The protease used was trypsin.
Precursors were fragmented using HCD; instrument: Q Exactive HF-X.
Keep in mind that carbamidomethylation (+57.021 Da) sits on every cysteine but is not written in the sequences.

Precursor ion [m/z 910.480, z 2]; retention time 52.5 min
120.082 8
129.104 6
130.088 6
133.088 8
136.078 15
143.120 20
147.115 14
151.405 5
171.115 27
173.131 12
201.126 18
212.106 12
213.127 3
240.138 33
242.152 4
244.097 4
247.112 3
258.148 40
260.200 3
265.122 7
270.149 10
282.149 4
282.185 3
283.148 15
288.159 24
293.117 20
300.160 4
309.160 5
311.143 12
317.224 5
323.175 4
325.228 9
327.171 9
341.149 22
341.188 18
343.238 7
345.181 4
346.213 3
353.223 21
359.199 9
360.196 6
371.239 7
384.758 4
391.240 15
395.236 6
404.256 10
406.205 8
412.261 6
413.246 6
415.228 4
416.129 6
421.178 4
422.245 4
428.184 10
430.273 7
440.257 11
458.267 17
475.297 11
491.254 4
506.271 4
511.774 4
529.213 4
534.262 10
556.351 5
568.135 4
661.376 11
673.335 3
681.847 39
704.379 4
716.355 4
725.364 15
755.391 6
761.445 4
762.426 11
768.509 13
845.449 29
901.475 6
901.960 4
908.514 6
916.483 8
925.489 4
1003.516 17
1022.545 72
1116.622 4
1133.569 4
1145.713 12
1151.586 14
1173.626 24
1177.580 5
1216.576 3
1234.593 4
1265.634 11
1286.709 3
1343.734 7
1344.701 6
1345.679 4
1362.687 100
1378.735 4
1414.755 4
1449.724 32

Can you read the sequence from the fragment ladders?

Neutral precursor mass: 1818.945 Da, from m/z 910.480 at charge 2+.

y series, C-terminal residue first, counted from water plus a proton (19.018):
y1 147.115: +128.097 = K
y2 260.200: +113.085 = L/I
y3 317.224: +57.024 = G
y4 404.256: +87.032 = S
y5 475.297: +71.041 = A
y6 661.376: +186.079 = W
y7 762.426: +101.050 = T
y8 925.489: +163.063 = Y
y9 1022.545: +97.056 = P
y10 1151.586: +129.041 = E
y11 1265.634: +114.048 = N
y12 1362.687: +97.053 = P
y13 1449.724: +87.037 = S
Going from the last y ion to the whole peptide (MH+): 370.23 = a gap that this step does not resolve

Stepping through the b ions from the N-terminus, beginning from a proton (1.007):
b2 171.115: +170.108 = a gap consistent with A + V, or G + L/I
b3 258.148: +87.033 = S
b5 458.267: +200.119 = a gap consistent with L/I + S, or T + V

Joining the ladders at b 258.148 and y 1449.724: 113.09 = L/I

These steps get as far as <gap 170.108>SLSPNEPYTWASGLK, leaving the gaps open. L is written for L/I.

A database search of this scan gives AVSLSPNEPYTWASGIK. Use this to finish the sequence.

- AV: calculated 170.106, observed 170.108
Total: 1818.915 Da calculated, 1818.945 Da from the precursor.

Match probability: 99%
Marked peaks: [(129.10, "y1-18"), (130.09, "y1-17"), (136.08, "imm Y"), (143.12, "a2"), (147.12, "y1"), (171.12, "b2"), (173.13, "SL-28 internal"), (201.13, "SL internal"), (212.11, "PN internal"), (240.14, "b3-18"), (244.10, "NE internal"), (247.11, "YT-18 internal"), (258.15, "b3"), (260.20, "y2"), (265.12, "YT internal"), (270.15, "SLS-18 internal"), (288.16, "SLS internal"), (317.22, "y3"), (341.15, "PNE internal"), (353.22, "b4-18"), (404.26, "y4"), (428.18, "SPNE internal"), (430.27, "a5"), (440.26, "b5-18"), (458.27, "b5"), (475.30, "y5"), (511.77, "y9^2"), (661.38, "y6"), (673.34, "y12-17^2"), (681.85, "y12^2"), (716.36, "y13-18^2"), (725.36, "y13^2"), (762.43, "y7"), (901.48, "parent-18^2"), (901.96, "parent-17^2"), (925.49, "y8"), (1022.55, "y9"), (1133.57, "y10-18"), (1151.59, "y10"), (1265.63, "y11"), (1362.69, "y12"), (1449.72, "y13")]
Another precursor seems to contribute: YFMNENLFNQKPFK [z=2] - b2 311.14, y3 391.24, y6 761.45, y7 908.51, y11 1378.74